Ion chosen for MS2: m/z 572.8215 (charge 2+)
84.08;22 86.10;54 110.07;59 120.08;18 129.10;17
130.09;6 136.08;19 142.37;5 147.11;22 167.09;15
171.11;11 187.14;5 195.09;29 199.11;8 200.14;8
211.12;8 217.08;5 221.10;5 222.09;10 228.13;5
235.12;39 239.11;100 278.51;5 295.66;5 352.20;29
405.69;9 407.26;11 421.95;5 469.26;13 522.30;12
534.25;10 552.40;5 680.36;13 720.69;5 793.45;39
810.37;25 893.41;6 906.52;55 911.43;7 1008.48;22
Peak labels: y(1) +K (147.11), y(3) +FL (407.26), y(6) +GSE (680.36), y(7) +L (793.45), y(8) +I (906.52), b(2) +TH (239.11), b(3) +I (352.20), b(5) +LG (522.30), y(1)-H2O (129.10), y(1)-NH3 (130.09), b(2)-H2O (221.10), a(2) (211.12), internal-LG (171.11), internal-SE (217.08), K-NH3 immonium (84.08), L/I immonium (86.10), H immonium (110.07), F immonium (120.08)
Shortlist:
1) THILGSEFLK, near certain, 99%
Modified residues: none
Elemental formula: C53H85N13O15
Calculated monoisotopic mass: 1143.6288 Da
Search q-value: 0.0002
Order taken from the database: T1-H2, S6-E7, F8-L9

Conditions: The material is from Flavobacterium johnsoniae. Sample conditions: strain: CJ1827 (streptomycin-resistant derivative of ATCC 17061); material: cell lysate; medium: Casitone Yeast Extract (CYE); extract: anti-GFP co-immunoprecipitation after DSSO cross-linking. Digested with trypsin. MS instrument: Q Exactive Plus. Fragment m/z values are singly charged equivalents where a charge could be assigned, and as recorded otherwise.